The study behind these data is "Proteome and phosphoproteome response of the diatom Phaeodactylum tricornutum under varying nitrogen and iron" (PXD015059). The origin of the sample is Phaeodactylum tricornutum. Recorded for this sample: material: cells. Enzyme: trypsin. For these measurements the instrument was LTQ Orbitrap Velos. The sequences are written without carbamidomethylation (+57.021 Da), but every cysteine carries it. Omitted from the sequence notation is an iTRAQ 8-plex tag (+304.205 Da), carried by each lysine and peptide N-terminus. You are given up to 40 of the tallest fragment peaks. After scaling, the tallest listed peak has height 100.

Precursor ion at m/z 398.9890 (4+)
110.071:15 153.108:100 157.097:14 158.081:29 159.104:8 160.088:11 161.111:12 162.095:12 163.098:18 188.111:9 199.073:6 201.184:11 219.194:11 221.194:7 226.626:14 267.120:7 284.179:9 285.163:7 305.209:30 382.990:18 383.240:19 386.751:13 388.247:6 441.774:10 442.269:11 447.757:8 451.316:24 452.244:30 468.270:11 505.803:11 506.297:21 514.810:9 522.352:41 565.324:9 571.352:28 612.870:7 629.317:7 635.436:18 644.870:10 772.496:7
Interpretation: M[Oxidation]LQQHLAK
Reliability: 99%
Mods: oxidation on M1
Chemical formula: C56[13C]14H121N19[15N]2O18S
Calculated mass: 1591.9330 Da
Mass error: -3.8 ppm
Bonds covered: 6 of 7
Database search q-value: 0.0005
Protein: Ribosomal protein L2 (rpl2, A0A6G7IUZ5)
Organism: Phaeodactylum tricornutum
Observed mass: 1591.927 Da
Order not shown by the fragments: none
Fragment annotation:
110.071 15 immonium H
153.108 100 ?
157.097 14 ?
158.081 29 ?
159.104 8 ?
160.088 11 ?
161.111 12 ?
162.095 12 ?
163.098 18 ?
188.111 9 ?
199.073 6 ?
201.184 11 ?
219.194 11 ?
221.194 7 ?
226.626 14 ?
267.120 7 ?
284.179 9 ?
285.163 7 ?
305.209 30 cleaved tag
382.990 18 parent-CH4SO++++
383.240 19 parent-CH4SO++++ isotope
386.751 13 y4++
388.247 6 ?
441.774 10 ?
442.269 11 y5-NH3++
447.757 8 ?
451.316 24 y1
452.244 30 b1
468.270 11 ?
505.803 11 ?
506.297 21 y6-NH3++
514.810 9 y6++
522.352 41 y2
565.324 9 b2
571.352 28 y7++
612.870 7 ?
629.317 7 ?
635.436 18 y3
644.870 10 ?
772.496 7 y4